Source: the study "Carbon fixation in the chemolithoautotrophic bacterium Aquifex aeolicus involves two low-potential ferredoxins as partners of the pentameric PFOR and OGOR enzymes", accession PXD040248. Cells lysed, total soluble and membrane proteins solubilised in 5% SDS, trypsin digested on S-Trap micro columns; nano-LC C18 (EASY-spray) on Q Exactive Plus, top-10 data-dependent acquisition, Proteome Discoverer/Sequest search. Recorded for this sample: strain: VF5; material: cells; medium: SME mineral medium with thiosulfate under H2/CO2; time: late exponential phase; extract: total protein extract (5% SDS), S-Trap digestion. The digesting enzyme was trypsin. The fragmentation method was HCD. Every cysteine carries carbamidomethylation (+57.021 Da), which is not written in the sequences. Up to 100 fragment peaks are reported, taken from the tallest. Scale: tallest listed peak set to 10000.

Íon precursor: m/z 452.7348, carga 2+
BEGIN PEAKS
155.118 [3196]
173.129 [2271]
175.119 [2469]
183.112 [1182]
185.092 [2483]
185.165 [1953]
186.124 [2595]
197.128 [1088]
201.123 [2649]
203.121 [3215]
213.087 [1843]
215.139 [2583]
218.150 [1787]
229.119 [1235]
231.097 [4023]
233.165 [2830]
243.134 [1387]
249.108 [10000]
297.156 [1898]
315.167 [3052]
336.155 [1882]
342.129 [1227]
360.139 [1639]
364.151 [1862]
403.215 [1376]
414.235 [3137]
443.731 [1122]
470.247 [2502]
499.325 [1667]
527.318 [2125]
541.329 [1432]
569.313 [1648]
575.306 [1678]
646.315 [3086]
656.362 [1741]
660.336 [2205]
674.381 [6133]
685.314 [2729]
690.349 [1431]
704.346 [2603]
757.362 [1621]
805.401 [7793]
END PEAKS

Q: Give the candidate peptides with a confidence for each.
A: GKEVIETE, 98%

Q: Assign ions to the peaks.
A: 249.108 -> y2+ | 186.124 -> b2+ | 315.167 -> b3+ | 414.235 -> b4+ | 527.318 -> b5+ | 656.362 -> b6+ | 231.097 -> y2-H2O+ | 360.139 -> y3-H2O+ | 297.156 -> b3-H2O+ | 499.325 -> a5+ | 443.731 -> precursor-H2O++

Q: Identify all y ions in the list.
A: y2.

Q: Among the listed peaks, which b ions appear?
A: b2, b3, b4, b5 and b6.

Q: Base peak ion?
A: Peak at m/z 249.108, assigned y2+: the last 2 residues (TE), charge 1+.